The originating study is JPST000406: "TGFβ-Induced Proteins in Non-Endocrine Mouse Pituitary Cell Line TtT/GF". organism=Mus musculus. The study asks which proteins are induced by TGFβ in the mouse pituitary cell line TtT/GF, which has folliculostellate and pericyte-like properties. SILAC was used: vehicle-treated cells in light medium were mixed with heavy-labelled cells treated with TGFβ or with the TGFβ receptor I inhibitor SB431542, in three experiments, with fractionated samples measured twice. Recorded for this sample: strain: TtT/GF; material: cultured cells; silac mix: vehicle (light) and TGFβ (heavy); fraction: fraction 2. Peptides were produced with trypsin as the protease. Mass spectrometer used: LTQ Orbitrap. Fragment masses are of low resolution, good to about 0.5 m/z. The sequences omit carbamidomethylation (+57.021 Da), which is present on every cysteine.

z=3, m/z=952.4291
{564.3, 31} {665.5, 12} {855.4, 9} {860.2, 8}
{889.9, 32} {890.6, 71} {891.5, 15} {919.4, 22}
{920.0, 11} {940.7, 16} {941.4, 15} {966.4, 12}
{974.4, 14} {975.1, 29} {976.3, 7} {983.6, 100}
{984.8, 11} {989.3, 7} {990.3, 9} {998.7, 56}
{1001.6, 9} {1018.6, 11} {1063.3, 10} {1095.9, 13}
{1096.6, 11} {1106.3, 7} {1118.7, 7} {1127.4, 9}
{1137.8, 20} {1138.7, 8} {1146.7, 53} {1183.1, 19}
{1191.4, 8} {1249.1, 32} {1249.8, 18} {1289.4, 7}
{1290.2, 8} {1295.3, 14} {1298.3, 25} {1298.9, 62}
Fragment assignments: 564.3: y5 | 665.5: y6 | 890.6: y8 | 1018.6: y9 | 998.7: y17²⁺ | 1063.3: y18²⁺ | 1249.1: y21²⁺ | 1298.9: y22²⁺ | 855.4: b14²⁺ | 919.4: b15²⁺ | 983.6: b16²⁺ | 1295.3: b22²⁺ | 1001.6: y9-NH3 | 1118.7: y19-H2O²⁺ | 1146.7: y10 or b19²⁺ | 891.5: y8+i
Proposed sequence: MQVDQEEPHTEEQQQQPQTPAENK[Label:13C(6)] (0.99)
Elemental formula: C110[13C]6H181N35O47S; Explained intensity: 61%; Bonds covered: 10 of 23; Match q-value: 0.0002; Species: Mus musculus; Precursor neutral mass: 2854.265 Da